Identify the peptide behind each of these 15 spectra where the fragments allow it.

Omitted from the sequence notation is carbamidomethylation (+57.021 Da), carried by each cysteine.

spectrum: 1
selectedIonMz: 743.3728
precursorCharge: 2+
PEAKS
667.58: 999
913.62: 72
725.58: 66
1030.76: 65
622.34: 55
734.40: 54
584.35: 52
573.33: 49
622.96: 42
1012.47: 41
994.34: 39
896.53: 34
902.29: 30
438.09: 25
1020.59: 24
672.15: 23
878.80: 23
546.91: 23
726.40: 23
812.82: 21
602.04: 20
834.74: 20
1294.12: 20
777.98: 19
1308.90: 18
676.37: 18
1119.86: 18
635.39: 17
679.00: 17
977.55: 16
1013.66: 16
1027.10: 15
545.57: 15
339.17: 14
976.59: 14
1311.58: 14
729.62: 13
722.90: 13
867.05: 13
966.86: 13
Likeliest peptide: LQLLFGGS[Phospho]MRQR (prob. 0.80)
Neutral mass: 1484.731 Da
What each peak is:
622.96 → y10 2+
896.53 → b8
1311.58 → b11
573.33 → y4-NH3
734.40 → parent-H2O 2+

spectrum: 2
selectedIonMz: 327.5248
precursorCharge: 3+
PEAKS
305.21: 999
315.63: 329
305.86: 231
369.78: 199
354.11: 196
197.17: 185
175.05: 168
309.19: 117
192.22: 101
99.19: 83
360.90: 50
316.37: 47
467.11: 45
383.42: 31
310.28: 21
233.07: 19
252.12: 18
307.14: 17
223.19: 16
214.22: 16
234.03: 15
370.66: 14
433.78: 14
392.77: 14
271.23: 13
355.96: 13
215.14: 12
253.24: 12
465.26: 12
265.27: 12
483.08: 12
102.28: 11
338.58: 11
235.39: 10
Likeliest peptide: unassigned
Neutral mass: 979.553 Da

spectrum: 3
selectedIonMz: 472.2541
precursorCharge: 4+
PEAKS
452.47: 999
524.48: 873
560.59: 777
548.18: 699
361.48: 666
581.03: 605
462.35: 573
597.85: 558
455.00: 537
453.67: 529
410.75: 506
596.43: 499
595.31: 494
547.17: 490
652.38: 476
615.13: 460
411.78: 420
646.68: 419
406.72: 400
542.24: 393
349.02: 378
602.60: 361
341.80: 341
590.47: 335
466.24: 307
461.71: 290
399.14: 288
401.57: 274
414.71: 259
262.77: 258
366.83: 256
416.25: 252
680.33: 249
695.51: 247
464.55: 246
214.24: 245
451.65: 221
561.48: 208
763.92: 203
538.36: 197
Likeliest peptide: unidentified
Neutral mass: 1884.987 Da

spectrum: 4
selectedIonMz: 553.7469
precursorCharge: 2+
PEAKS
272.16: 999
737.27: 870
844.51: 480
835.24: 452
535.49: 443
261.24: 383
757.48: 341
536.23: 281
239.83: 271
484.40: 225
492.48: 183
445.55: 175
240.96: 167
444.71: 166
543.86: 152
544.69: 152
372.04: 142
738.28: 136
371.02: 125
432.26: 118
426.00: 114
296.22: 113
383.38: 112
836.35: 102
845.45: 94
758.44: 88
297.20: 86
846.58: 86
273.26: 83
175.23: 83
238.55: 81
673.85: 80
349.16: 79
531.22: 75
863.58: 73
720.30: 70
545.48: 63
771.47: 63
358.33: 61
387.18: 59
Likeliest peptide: LS[Phospho]AGDVPDPR (prob. 0.65)
Neutral mass: 1105.479 Da
What each peak is:
175.23 → y1
272.16 → y2
387.18 → y3
484.40 → y4
720.30 → b7
835.24 → b8
426.00 → b5-H3PO4
737.27 → b8-H3PO4
738.28 → b8-H3PO4 isotope
836.35 → b8 isotope

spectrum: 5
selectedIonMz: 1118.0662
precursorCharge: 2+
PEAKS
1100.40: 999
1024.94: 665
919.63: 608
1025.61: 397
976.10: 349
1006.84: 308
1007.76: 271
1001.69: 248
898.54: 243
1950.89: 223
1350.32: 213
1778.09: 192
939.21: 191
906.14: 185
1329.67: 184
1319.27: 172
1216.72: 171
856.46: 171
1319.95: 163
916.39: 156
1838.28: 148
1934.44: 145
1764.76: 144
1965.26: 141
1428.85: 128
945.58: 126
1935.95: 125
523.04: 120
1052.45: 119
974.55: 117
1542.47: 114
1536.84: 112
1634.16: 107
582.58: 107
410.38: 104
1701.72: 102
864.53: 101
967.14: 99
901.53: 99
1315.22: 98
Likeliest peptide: VATTSGTGLQNGELVLQS[Phospho]VLPA (prob. 0.90)
Precursor error: -0.8 ppm
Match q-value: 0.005
Neutral mass: 2234.118 Da
What each peak is:
1319.95 → y12
916.39 → b10
1216.72 → b13
1329.67 → b14
1428.85 → b15
1935.95 → b19
1001.69 → y9-H2O
1701.72 → y16-NH3
1764.76 → y18-H3PO4
898.54 → b10-H2O
919.63 → b19-H3PO4 2+
1950.89 → b20-H3PO4
976.10 → b20-H3PO4 2+

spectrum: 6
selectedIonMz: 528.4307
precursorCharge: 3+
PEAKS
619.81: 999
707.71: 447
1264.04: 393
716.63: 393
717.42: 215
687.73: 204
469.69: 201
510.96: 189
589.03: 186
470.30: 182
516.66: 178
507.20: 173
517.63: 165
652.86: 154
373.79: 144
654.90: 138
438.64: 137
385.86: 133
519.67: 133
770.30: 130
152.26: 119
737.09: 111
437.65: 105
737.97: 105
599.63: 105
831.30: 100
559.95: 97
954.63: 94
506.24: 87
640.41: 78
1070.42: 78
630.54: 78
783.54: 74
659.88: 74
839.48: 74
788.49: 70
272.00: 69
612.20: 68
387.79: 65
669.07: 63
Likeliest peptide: unassigned
Neutral mass: 1582.270 Da

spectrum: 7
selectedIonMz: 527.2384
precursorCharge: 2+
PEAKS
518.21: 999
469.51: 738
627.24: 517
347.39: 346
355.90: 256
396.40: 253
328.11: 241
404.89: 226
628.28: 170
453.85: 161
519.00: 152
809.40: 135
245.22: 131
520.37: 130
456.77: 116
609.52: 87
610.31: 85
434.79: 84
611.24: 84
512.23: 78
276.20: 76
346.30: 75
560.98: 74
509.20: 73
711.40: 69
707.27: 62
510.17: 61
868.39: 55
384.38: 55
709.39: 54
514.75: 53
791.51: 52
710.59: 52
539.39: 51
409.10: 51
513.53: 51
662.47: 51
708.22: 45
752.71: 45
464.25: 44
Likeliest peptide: unknown
Neutral mass: 1052.462 Da

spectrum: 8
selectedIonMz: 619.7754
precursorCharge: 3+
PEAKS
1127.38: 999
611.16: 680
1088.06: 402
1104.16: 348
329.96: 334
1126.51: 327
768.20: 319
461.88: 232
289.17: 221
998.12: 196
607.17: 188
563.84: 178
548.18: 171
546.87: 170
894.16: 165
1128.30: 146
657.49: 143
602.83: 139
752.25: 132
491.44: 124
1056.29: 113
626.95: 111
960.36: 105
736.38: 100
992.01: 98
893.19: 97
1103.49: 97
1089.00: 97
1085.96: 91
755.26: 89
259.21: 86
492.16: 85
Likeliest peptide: unassigned
Neutral mass: 1856.304 Da

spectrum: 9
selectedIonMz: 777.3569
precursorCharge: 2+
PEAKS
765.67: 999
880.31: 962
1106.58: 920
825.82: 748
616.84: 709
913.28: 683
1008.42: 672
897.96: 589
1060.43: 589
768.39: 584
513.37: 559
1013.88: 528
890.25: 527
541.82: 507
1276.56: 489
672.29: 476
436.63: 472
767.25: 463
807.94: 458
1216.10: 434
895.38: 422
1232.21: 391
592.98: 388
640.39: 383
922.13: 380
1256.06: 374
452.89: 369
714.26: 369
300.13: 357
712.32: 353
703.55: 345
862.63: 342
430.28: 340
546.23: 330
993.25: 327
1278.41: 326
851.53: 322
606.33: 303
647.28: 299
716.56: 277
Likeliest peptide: S[Phospho]GAPTDELAALGITAS (prob. 0.40); or SGAPT[Phospho]DELAALGITAS (prob. 0.35)
These differ only in where the modification sits.
Neutral mass: 1552.699 Da
What each peak is (top candidate):
703.55 → y8
1060.43 → y11
922.13 → b9
993.25 → b10
1106.58 → b11
1276.56 → b13
895.38 → b10-H3PO4
1008.42 → b11-H3PO4
768.39 → parent-H2O 2+

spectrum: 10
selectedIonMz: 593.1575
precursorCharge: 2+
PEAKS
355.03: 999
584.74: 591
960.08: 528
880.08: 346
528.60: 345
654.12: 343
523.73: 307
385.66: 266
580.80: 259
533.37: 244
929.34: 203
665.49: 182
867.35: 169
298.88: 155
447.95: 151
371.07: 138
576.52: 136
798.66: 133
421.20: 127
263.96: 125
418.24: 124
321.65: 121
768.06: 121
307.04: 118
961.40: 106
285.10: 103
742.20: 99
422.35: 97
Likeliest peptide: unknown
Neutral mass: 1184.300 Da

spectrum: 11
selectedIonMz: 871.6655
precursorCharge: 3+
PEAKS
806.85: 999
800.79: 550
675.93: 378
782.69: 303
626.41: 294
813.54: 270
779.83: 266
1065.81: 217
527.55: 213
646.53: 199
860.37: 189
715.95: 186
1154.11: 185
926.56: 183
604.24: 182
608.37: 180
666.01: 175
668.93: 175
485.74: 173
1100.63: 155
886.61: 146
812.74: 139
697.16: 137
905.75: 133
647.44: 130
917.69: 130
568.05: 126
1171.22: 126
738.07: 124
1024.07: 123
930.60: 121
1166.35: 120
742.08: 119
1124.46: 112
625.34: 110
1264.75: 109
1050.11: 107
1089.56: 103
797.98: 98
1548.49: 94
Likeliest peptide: no reliable match
Neutral mass: 2611.975 Da

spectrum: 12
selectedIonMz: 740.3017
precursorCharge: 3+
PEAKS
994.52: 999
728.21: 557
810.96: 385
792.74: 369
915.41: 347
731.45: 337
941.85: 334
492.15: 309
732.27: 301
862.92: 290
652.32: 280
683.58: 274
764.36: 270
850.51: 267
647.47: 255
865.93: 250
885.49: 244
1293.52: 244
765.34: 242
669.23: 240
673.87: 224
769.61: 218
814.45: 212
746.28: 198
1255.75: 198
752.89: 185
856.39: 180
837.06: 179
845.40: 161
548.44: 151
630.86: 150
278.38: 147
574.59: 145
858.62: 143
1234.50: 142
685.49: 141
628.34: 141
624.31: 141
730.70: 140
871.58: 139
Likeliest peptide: unassigned
Neutral mass: 2217.883 Da

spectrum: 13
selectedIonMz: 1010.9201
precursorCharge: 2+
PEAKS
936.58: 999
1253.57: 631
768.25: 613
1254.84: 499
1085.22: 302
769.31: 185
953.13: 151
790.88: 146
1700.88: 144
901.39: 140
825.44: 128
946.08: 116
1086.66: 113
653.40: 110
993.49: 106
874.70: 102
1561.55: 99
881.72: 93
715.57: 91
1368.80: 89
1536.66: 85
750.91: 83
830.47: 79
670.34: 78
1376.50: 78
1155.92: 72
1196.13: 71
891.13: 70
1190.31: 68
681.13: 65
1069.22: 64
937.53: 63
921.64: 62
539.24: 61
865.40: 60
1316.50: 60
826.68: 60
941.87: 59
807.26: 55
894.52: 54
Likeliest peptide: CLS[Phospho]PDDPGYPGGAGYLSSK (prob. 0.90)
Precursor error: -1.4 ppm
Neutral mass: 2019.826 Da
What each peak is:
936.58 → y10
1253.57 → y13
1368.80 → y14
790.88 → y16 2+
874.70 → y17 2+
653.40 → b5
768.25 → b6
865.40 → b7
1085.22 → b9
1700.88 → b16
825.44 → y17-H3PO4 2+
670.34 → b6-H3PO4
894.52 → a8
769.31 → b6 isotope
937.53 → y10 isotope

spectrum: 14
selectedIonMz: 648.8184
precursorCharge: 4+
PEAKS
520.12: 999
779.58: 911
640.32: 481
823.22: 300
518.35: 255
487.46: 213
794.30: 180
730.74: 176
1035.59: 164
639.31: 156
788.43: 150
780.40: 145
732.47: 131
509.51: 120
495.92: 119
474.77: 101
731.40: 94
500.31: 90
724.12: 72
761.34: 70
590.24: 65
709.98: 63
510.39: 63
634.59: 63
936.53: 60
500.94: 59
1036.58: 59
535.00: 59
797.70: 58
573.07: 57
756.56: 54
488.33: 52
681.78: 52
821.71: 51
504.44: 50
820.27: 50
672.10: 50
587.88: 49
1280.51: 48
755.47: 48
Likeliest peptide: not identified
Neutral mass: 2591.244 Da

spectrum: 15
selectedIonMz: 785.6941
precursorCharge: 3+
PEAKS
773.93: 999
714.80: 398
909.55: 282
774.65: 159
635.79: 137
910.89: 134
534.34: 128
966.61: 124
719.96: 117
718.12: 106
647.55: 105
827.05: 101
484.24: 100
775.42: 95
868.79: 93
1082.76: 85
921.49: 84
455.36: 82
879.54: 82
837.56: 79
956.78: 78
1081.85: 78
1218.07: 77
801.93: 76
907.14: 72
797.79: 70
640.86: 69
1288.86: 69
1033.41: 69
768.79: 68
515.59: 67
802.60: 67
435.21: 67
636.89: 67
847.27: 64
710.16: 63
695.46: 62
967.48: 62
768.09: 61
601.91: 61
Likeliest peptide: QPPVLEAGPAAEGATGPGGGGGNS[Phospho]AR (prob. 0.90)
Precursor error: -2.0 ppm
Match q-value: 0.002
Neutral mass: 2354.060 Da
What each peak is:
909.55 → y10
455.36 → y10 2+
966.61 → y11
534.34 → y12 2+
910.89 → y21 2+
1288.86 → b14
695.46 → b15 2+
797.79 → y20-H3PO4 2+
837.56 → y20-H2O 2+
647.55 → b6-NH3
774.65 → b8-H2O
714.80 → b16-H2O 2+ or y9-H3PO4
967.48 → y11 isotope

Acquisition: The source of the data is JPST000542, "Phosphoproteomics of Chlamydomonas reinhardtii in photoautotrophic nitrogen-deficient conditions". The study asks which phosphorylation events depend on the kinase TAR1 in Chlamydomonas reinhardtii under photoautotrophic nitrogen-deficient conditions with air containing 5% CO2. Wild type, the tar1-1 mutant and a third line (C1, probably a complemented line) were sampled at 0, 0.5 and 6 h, with four replicates each, for phosphoproteomics. Protease for the digest: trypsin. Mass spectrometer: LTQ Orbitrap. MS2 resolution: low (0.5 m/z tolerance).